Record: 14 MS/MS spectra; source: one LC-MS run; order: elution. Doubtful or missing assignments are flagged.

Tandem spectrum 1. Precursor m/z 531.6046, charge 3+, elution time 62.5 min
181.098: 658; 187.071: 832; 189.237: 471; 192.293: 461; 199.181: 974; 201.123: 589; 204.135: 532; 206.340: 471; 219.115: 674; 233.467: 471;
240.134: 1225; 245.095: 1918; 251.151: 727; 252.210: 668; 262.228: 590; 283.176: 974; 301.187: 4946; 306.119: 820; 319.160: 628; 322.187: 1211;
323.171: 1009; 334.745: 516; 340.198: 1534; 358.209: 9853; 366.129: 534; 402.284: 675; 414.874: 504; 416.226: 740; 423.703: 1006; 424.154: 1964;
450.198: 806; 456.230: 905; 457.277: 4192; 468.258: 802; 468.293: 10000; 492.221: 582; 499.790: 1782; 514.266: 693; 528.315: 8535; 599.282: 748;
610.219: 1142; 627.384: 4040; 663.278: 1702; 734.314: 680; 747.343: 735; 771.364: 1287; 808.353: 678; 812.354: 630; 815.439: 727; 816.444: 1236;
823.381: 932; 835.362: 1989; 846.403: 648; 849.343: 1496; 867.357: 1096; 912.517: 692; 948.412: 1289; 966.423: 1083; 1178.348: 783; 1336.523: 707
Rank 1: RGTTDERALM(+15.99)SGPGK selected as M+1
Match probability: 45%
Marked peaks:
204.135 → y(2)
283.176 → y(3)-18
301.187 → y(3)
340.198 → y(4)-18
358.209 → y(4)
416.226 → b(4)

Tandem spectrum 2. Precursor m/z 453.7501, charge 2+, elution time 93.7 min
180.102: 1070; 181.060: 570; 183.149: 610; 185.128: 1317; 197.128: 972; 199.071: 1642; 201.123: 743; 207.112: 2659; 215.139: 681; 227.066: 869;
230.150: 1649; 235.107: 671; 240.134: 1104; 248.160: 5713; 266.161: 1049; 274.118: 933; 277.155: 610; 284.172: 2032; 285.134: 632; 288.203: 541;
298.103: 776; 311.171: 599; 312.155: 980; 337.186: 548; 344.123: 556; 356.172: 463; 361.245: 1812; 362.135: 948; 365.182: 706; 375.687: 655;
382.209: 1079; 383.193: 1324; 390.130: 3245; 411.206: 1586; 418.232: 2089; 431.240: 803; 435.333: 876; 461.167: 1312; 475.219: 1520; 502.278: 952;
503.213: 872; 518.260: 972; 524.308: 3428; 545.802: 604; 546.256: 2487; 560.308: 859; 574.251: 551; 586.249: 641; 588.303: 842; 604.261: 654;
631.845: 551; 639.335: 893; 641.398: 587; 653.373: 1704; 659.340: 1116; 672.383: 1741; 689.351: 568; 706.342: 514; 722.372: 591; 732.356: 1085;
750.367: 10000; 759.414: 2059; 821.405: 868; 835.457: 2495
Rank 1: ALT(-18.01)DYLTK
Match probability: 85%
Marked peaks:
185.128 → b(2)
230.150 → y(2)-18
248.160 → y(2)
312.155 → LT(-18.01)D internal
344.123 → T(-18.01)DY-18 internal
361.245 → y(3)
362.135 → T(-18.01)DY internal
365.182 → b(4)-18
383.193 → b(4)
418.232 → y(7)^2
475.219 → LT(-18.01)DY internal
518.260 → a(5)
524.308 → y(4)
546.256 → b(5)
639.335 → y(5)
659.340 → b(6)
722.372 → y(6)
835.457 → y(7)

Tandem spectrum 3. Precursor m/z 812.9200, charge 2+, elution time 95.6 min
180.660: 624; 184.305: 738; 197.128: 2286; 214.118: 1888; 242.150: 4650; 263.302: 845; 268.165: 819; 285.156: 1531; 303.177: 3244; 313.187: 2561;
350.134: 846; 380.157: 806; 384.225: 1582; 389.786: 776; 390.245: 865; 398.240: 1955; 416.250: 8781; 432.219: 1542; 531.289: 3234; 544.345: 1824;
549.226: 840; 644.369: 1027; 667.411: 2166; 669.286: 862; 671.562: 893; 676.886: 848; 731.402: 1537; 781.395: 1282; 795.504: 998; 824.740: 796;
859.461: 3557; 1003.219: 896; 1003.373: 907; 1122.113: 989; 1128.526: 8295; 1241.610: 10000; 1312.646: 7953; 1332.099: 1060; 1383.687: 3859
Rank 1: AAVAALDGD(-18.01)QSIVEQR
Match probability: 45%
Other contenders: AAVAALD(-18.01)GDQSIVEQR, probability 40%
These differ only in where the modification sits.
Marked peaks for the first candidate:
242.150 → b(3)
303.177 → y(2)
313.187 → b(4)
384.225 → b(5)
432.219 → y(3)
531.289 → y(4)
644.369 → y(5)
731.402 → y(6)
859.461 → y(7)
1128.526 → y(10)
1241.610 → y(11)
1312.646 → y(12)
1383.687 → y(13)

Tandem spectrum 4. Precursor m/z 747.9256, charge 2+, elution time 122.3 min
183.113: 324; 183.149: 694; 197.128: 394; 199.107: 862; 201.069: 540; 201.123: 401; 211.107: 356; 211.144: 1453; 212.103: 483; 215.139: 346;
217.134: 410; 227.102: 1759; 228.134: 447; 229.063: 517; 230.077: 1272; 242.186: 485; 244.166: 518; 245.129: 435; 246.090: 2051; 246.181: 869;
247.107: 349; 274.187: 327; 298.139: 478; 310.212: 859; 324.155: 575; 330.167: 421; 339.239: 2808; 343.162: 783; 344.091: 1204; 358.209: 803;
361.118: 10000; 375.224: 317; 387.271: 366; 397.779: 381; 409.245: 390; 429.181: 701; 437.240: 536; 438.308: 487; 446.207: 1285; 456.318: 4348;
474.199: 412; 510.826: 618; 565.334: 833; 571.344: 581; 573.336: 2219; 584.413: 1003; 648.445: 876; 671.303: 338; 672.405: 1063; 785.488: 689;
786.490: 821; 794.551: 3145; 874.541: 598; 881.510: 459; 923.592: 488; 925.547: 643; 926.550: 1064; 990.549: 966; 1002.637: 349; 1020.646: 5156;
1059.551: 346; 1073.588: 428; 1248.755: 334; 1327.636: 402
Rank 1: MNDLPEPLKPLVK selected as M+1
Match probability: 99%
Marked peaks:
183.149 → LP-28 internal
199.107 → PE-28 internal
211.144 → LP internal
227.102 → PE internal
229.063 → b(2)-17
230.077 → ND internal
242.186 → LK internal
246.090 → b(2)
246.181 → y(2)
310.212 → PLV internal
324.155 → PEP internal
339.239 → PLK internal
343.162 → NDL internal
344.091 → b(3)-17
361.118 → b(3)
397.779 → y(7)^2
437.240 → LPEP internal
438.308 → y(4)-18
446.207 → a(4)
456.318 → y(4)
474.199 → b(4)
510.826 → y(9)^2
565.334 → PEPLK internal
584.413 → y(5)
648.445 → PLKPLV internal
794.551 → y(7)
923.592 → y(8)
1002.637 → y(9)-18
1020.646 → y(9)
1248.755 → y(11)

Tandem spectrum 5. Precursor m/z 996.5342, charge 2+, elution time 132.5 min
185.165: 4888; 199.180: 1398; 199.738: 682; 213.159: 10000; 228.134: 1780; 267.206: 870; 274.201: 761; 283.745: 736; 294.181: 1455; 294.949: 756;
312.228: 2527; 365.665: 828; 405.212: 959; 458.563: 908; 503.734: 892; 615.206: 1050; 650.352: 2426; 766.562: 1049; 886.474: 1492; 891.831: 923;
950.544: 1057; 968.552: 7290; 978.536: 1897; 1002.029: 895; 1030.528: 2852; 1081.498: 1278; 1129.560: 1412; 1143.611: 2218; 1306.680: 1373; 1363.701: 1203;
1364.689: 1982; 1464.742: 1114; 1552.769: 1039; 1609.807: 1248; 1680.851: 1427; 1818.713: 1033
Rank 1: VLVAGSTGYIGSHVVQEFK selected as M+1
Match probability: 99%
Marked peaks:
185.165 → a(2)
213.159 → b(2)
228.134 → VQ internal
294.181 → y(2)
312.228 → b(3)
405.212 → y(3)-18
650.352 → y(5)
886.474 → y(7)
1030.528 → y(9)
1143.611 → y(10)
1306.680 → y(11)
1363.701 → y(12)
1464.742 → y(13)
1680.851 → b(17)-17

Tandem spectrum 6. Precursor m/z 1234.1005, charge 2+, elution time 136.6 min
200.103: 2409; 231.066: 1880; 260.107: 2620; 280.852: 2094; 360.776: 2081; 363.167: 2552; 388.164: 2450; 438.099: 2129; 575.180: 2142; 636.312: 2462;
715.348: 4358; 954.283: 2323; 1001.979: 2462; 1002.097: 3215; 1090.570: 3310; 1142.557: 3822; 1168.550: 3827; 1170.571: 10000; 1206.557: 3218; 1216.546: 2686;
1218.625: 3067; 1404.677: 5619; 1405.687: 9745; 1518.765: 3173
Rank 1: MQQYAQQAIGEQAAALQAQFDR selected as M+1
Match probability: 90%
Marked peaks:
260.107 → b(2)
363.167 → QYA internal
388.164 → b(3)
636.312 → y(5)
1090.570 → y(10)
1218.625 → y(11)
1404.677 → y(13)
1405.687 → y(13) iso1

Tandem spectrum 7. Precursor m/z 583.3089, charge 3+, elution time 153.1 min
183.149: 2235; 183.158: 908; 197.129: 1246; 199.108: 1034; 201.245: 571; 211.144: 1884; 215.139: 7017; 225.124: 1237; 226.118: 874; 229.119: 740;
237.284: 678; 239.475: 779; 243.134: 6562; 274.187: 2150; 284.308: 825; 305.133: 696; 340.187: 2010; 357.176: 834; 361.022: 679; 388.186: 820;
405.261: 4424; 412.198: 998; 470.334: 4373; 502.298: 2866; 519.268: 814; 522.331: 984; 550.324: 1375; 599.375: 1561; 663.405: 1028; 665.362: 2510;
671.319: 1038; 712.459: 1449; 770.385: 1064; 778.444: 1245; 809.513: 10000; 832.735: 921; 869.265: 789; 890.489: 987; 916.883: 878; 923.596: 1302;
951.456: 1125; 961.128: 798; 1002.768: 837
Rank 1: TPWQSLGAQLYVEVR selected as M+1
Match probability: 85%
Marked peaks:
199.108 → b(2)
274.187 → y(2)
502.298 → y(4)
665.362 → y(5)
770.385 → b(7)
778.444 → y(6)

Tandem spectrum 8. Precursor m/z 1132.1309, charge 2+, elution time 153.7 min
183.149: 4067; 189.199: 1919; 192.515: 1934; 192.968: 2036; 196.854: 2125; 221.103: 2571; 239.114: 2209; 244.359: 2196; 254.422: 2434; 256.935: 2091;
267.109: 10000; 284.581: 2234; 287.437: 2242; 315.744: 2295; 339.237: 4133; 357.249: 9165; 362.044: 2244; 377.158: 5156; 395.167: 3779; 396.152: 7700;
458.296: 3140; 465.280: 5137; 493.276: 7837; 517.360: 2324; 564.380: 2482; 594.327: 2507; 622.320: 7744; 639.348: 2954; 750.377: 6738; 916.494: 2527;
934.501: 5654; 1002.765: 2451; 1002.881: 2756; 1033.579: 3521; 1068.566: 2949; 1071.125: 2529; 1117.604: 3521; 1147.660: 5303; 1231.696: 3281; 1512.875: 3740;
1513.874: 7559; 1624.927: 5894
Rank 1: IIEHEQPLGVIVSFGGQTPLK selected as M+1
Match probability: 90%
Marked peaks:
339.237 → y(3)-18
357.249 → y(3)
377.158 → HEQ-18 internal
395.167 → HEQ internal
396.152 → EHE internal
458.296 → y(4)
465.280 → a(4)
493.276 → b(4)
594.327 → a(5)
622.320 → b(5)
750.377 → b(6)
916.494 → y(9)-18
934.501 → y(9)
1512.875 → y(15)
1513.874 → y(15) iso1

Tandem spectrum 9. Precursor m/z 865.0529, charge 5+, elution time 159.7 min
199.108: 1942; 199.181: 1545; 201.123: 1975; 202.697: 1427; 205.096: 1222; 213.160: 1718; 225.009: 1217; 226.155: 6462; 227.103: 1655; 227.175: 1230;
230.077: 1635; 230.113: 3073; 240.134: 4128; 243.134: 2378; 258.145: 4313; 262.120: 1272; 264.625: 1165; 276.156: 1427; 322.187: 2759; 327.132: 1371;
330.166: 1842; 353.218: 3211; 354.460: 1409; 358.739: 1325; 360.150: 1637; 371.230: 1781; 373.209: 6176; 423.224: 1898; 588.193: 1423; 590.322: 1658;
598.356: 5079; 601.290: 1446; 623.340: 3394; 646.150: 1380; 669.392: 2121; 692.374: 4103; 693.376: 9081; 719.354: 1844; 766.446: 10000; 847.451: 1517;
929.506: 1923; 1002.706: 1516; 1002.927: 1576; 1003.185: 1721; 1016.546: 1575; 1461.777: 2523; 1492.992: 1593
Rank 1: GLSLLTQNLYNANYHDVAIGSSQGTKIIFNASYPAPKPEK selected as M+1
Match probability: 80%
Marked peaks:
240.134 → b(3)-18
258.145 → b(3)
276.156 → y(2)
353.218 → b(4)-18
360.150 → GSSQ internal
371.230 → b(4)
373.209 → y(3)
598.356 → y(5)
669.392 → y(6)
766.446 → y(7)
929.506 → y(8)
1016.546 → y(9)
1461.777 → y(13)

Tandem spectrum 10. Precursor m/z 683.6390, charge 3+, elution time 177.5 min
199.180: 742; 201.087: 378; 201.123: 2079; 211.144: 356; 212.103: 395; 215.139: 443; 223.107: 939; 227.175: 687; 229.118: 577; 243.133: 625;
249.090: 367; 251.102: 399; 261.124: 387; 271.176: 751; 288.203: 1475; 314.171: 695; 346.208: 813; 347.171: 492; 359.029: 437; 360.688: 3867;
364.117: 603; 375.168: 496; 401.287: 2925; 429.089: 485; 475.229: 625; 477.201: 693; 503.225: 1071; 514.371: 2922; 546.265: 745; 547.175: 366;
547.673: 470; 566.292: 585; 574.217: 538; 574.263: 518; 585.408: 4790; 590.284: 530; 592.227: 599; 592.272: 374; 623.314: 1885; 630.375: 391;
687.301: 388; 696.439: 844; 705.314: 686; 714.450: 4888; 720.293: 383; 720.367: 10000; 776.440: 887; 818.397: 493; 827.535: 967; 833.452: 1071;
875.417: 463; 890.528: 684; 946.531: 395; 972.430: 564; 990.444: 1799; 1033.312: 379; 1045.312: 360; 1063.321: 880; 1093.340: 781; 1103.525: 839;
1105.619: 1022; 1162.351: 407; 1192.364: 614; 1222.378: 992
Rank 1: SYFPSIDDDELEAILIR and an iron(III) ion in place of three protons (+52.911 Da), position not fixed by the fragments
Match probability: 90%
Marked peaks:
223.107 → a(2)
251.102 → b(2)
271.176 → y(2)-17
288.203 → y(2)
314.171 → LEA internal
401.287 → y(3)
514.371 → y(4)
585.408 → y(5)
696.439 → y(6)-18
714.450 → y(6)
827.535 → y(7)
972.430 → y(16)-18^2
1093.340 → b(9)
1222.378 → b(10)

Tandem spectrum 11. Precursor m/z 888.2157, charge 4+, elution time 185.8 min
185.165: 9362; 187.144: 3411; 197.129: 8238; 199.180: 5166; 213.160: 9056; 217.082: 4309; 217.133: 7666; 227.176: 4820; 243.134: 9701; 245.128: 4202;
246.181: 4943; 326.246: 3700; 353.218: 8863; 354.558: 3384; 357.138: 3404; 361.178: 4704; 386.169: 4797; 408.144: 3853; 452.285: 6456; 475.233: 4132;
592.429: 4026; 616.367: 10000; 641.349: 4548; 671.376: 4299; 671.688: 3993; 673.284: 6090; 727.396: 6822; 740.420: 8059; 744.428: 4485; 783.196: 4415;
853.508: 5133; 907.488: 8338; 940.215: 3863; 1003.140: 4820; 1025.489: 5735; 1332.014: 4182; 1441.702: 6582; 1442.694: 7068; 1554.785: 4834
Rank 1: VLLEEVGLPFSEETPVVGVIGSFDQYQGAEIVK selected as M+1
Match probability: 90%
Marked peaks:
185.165 → a(2)
213.160 → b(2)
246.181 → y(2)
326.246 → b(3)
353.218 → PVVG internal
386.169 → QGAE internal
452.285 → PVVGV internal
616.367 → y(6)
727.396 → y(7)-17
740.420 → b(7)
744.428 → y(7)
853.508 → b(8)
907.488 → y(8)
1441.702 → y(13)
1442.694 → y(13) iso1
1554.785 → y(14)

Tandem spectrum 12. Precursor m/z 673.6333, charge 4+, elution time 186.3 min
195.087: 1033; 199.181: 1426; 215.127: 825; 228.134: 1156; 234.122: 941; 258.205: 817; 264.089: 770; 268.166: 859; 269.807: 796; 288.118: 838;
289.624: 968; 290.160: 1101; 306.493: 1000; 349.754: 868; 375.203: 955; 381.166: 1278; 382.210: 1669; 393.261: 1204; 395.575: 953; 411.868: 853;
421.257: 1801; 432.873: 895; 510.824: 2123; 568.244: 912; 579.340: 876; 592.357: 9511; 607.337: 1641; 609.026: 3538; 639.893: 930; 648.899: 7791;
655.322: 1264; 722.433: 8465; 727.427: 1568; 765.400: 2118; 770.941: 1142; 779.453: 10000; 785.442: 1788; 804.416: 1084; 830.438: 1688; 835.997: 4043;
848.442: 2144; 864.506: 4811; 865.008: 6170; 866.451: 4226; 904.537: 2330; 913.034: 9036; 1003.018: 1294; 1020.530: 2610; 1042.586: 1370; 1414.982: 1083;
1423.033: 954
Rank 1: LLGHWGTTPGLNFLYVHLNRIIR selected as M+1
Match probability: 99%
Marked peaks:
195.087 → GH internal
199.181 → a(2)
228.134 → LN internal
268.166 → PGL internal
375.203 → LNF internal
381.166 → GHW internal
382.210 → PGLN internal
393.261 → a(4)
421.257 → b(4)
510.824 → y(8)^2
579.340 → a(5)
592.357 → y(9)^2
607.337 → b(5)
609.026 → y(15)^3
648.899 → y(10)^2
722.433 → y(11)^2
765.400 → b(7)
770.941 → y(12)-17^2
779.453 → y(12)^2
835.997 → y(13)^2
848.442 → b(8)-18
864.506 → y(14)^2
865.008 → y(14)^2 iso1
866.451 → b(8)
913.034 → y(15)^2
1020.530 → b(10)
1042.586 → y(18)^2

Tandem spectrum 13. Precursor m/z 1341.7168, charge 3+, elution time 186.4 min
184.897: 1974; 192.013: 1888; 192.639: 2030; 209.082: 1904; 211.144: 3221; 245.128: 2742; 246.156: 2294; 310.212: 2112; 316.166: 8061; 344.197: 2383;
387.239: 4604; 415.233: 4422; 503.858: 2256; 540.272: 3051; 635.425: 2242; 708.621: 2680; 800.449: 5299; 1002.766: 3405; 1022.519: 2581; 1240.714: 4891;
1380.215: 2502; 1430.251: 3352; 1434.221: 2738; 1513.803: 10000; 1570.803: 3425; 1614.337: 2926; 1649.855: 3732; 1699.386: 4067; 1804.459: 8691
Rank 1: APFVPLVASNPAVASVVTPESLAAGSAYDLVLDLQNNRR selected as M+1
Match probability: 90%
Marked peaks:
211.144 → PL internal
245.128 → PF internal
310.212 → VPL internal
316.166 → b(3)
344.197 → PFV internal
387.239 → a(4)
415.233 → b(4)
800.449 → y(6)
1240.714 → y(10)
1380.215 → y(26)^2
1513.803 → y(29)^2
1614.337 → y(31)^2
1649.855 → y(32)^2
1699.386 → y(33)^2
1804.459 → y(35)^2

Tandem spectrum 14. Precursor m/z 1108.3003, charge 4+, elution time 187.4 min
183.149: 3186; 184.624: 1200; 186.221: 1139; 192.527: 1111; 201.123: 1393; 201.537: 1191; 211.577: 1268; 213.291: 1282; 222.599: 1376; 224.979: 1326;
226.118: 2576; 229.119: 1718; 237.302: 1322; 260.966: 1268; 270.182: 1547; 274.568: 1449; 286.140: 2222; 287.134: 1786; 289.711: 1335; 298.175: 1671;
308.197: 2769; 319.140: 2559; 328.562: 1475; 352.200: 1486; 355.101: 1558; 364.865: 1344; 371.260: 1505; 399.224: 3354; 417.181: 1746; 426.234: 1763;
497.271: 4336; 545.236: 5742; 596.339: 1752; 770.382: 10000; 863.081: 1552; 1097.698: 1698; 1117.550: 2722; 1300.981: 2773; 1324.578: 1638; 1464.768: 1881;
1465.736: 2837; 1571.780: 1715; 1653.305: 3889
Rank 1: LGVEMPISQAVYEMLYEN(+0.98)KPAPQAILELMERDPKPEHY
Match probability: 45%
Marked peaks:
270.182 → b(3)
286.140 → GVE internal
287.134 → SQA internal
298.175 → PIS internal
319.140 → y(2)
399.224 → b(4)
417.181 → GVEM internal
426.234 → PISQ internal
497.271 → PISQA internal
545.236 → y(4)
596.339 → PISQAV internal
770.382 → y(6)
1300.981 → y(33)^3
1571.780 → y(26)^2
1653.305 → y(27)^2

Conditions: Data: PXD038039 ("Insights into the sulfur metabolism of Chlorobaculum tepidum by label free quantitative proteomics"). Organism of origin: Chlorobaculum tepidum TLS. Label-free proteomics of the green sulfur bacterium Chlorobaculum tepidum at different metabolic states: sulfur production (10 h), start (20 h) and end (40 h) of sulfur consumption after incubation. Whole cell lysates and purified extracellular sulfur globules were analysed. Conditions of this sample: material: whole cell lysate; time: 40 hours post incubation. Digestion was done with trypsin. Fragmentation = HCD.